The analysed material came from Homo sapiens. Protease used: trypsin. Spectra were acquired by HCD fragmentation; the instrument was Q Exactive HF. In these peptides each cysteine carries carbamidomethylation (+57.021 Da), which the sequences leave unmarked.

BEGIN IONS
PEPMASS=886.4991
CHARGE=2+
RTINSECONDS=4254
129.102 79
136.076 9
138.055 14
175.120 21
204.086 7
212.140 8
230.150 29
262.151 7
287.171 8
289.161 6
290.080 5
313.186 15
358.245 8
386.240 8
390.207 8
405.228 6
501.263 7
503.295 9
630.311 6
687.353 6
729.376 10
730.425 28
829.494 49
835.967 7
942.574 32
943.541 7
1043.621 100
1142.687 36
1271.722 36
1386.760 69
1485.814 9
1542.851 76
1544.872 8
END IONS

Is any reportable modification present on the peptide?
None to report.

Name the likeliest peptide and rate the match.
* TKGVDEVTIVNILTNR: 0.99

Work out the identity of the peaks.
175.120 → y1
289.161 → y2
390.207 → y3
503.295 → y4
730.425 → y6
829.494 → y7
942.574 → y8
1043.621 → y9
1142.687 → y10
1271.722 → y11
1386.760 → y12
1485.814 → y13
1542.851 → y14
835.967 → y15++
230.150 → b2
287.171 → b3
386.240 → b4
501.263 → b5
630.311 → b6
729.376 → b7
212.140 → b2-H2O
358.245 → a4

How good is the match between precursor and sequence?
Calculated m/z 886.4993 implies an error of -0.2 ppm.

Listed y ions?
y1, y2, y3, y4, y6, y7, y8, y9, y10, y11, y12, y13, y14 and y15.